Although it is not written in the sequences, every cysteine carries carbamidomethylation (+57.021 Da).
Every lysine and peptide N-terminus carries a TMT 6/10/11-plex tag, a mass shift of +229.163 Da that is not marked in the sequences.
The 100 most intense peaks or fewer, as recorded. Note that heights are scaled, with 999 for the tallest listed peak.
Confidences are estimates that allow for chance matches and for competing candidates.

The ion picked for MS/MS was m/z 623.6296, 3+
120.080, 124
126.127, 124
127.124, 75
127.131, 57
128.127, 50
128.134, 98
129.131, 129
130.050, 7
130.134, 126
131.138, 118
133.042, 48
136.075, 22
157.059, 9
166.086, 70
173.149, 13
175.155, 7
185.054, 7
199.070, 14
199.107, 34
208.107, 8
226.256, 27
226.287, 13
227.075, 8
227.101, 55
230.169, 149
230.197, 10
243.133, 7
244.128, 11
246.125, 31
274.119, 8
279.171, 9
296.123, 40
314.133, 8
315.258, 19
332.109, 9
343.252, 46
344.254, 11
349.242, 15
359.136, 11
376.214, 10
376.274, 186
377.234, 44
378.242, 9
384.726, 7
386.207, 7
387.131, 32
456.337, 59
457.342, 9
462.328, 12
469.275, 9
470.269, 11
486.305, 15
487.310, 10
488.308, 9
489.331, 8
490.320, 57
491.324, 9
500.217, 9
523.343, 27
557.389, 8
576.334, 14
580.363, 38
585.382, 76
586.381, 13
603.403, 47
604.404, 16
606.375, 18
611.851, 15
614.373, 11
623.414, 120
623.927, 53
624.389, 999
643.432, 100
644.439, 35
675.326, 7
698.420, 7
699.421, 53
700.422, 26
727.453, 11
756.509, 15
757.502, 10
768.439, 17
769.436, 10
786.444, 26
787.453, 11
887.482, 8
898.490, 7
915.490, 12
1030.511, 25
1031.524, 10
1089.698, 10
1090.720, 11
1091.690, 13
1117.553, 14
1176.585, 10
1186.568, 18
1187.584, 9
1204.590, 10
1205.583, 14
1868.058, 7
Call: ILENSEDSSPECLF (99%)
Error: -2.3 ppm | Intensity explained: 43% | Protein: Lymphoid-specific helicase (HELLS, Q9NRZ9)
Assigned peaks: 166.086 y1, 279.171 y2, 343.252 b1, 456.337 b2, 585.382 b3, 699.421 b4, 786.444 b5, 915.490 b6, 1030.511 b7, 1117.553 b8, 1204.590 b9, 768.439 b5-H2O, 898.490 b6-NH3, 1186.568 b9-H2O, 315.258 a1, 557.389 a3, 1176.585 a9, 296.123 SPE-H2O internal, 314.133 SPE internal, 332.109 SED internal, 387.131 PEC internal, 500.217 PECL internal, 120.080 immonium F, 133.042 immonium C(cam), 230.169 cleaved tag, 126.127 reporter ion, 127.124 reporter ion, 127.131 reporter ion, 128.127 reporter ion, 128.134 reporter ion, 129.131 reporter ion, 130.134 reporter ion, 131.138 reporter ion, 344.254 b1 13C, 457.342 b2 13C, 586.381 b3 13C, 700.422 b4 13C, 769.436 b5-H2O 13C, 787.453 b5 13C, 1205.583 b9 13C

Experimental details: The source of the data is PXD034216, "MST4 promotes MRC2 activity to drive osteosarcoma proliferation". Species of origin: Homo sapiens. Sample conditions: strain: SaOS-2; material: osteosarcoma cells; tmt mix: MST4 overexpression and empty vector control, three replicates each. For digestion, trypsin was used. Spectra from Orbitrap Fusion, fragmentation method HCD.